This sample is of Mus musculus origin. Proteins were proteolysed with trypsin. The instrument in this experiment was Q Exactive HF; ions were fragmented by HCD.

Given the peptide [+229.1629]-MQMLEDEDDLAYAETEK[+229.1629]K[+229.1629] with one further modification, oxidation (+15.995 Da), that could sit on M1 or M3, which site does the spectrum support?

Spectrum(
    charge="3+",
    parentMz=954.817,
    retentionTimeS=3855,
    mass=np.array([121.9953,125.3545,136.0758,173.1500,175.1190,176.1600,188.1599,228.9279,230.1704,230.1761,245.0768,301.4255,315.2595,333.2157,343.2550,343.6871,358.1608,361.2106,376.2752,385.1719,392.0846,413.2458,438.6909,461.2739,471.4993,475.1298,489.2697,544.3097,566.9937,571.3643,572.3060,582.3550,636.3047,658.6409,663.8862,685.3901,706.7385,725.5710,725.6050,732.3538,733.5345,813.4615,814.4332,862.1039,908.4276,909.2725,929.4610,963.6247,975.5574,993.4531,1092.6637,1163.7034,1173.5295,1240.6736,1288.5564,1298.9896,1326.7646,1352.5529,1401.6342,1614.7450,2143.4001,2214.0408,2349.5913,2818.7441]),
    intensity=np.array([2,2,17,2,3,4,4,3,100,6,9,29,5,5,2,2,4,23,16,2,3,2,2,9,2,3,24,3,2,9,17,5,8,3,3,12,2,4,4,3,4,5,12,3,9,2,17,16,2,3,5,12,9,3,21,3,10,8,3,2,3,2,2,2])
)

Position of the modification: M3. Written out: [+229.1629]-MQM[+15.9949]LEDEDDLAYAETEK[+229.1629]K[+229.1629]. A fit to b1 at 361.2106 and b2 at 489.2697 is obtained with M3 and not with M1.

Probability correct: 99%
Ions assigned:
376.2752,y1
733.5345,y2
963.6247,y4
1092.6637,y5
1163.7034,y6
582.3550,y6^2
1326.7646,y7
663.8862,y7^2
813.4615,y10^2
361.2106,b1
489.2697,b2
636.3047,b3
993.4531,b6
1352.5529,b9
572.3060,b3-CH4SO
685.3901,b4-CH4SO
814.4332,b5-CH4SO
929.4610,b6-CH4SO
1173.5295,b8-CH4SO
1288.5564,b9-CH4SO
1401.6342,b10-CH4SO
333.2157,a1
461.2739,a2
358.1608,int(LED)
475.1298,int(DEDD)
136.0758,Imm-Y
230.1704,whole tag